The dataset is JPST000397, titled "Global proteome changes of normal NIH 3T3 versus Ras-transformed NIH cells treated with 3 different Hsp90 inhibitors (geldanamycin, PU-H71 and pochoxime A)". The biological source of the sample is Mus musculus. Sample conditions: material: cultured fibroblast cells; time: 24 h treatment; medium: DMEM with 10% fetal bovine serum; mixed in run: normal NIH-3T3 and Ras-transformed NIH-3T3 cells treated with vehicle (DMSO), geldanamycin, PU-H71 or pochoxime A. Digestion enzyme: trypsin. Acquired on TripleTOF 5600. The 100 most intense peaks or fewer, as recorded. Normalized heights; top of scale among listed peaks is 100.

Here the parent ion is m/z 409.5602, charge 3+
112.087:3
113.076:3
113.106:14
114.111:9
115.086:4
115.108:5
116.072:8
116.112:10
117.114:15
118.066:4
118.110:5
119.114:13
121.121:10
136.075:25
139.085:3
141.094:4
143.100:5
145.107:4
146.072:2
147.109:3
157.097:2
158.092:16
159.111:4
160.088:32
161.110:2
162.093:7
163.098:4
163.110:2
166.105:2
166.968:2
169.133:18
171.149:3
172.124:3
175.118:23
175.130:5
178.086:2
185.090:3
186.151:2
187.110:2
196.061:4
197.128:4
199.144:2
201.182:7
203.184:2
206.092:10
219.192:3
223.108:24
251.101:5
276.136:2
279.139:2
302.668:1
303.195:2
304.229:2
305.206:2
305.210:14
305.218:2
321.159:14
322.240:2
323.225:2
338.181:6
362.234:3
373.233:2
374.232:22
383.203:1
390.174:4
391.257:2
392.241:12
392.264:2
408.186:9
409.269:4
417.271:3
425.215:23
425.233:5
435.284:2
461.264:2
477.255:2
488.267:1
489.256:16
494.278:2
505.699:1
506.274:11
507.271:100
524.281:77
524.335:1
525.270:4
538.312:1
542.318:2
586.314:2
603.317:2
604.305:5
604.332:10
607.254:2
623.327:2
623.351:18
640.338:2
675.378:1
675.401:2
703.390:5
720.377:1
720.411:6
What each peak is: imm. R-NH3 (112.087) | tag reporter (113.106) | tag reporter (114.111) | tag reporter (115.108) | tag reporter (116.112) | tag reporter (117.114) | tag reporter (118.110) | tag reporter (119.114) | tag reporter (121.121) | imm. Y (136.075) | y1-NH3 (158.092) | int PV-CO (169.133) | int VV-CO (171.149) | y1 (175.118) | int PV (197.128) | int VV (199.144) | int SY-CO (223.108) | int SY (251.101) | intact tag (305.210) | y2-NH3 (321.159) | y2 (338.181) | b1 (392.241) | y3 (425.215) | b2-H2O (489.256) | y4-H2O (506.274) | b2 (507.271) | y4 (524.281) | b3-H2O (586.314) | b3 (604.332) | y5 (623.351) | a4 (675.401) | b4 (703.390) | y6 (720.411)
First choice: [iTRAQ8plex]-SDPVVSYR (99%)
PTMs: an iTRAQ 8-plex tag on the N-terminus | Theoretical neutral mass: 1225.6610 Da | Error: -1.8 ppm | Cleavages seen: 7 of 7 | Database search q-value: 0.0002 | From protein: Elongation factor 2 (Eef2, P58252) | Protein positions: 573-580 | Species: Mus musculus | Order taken from the database: none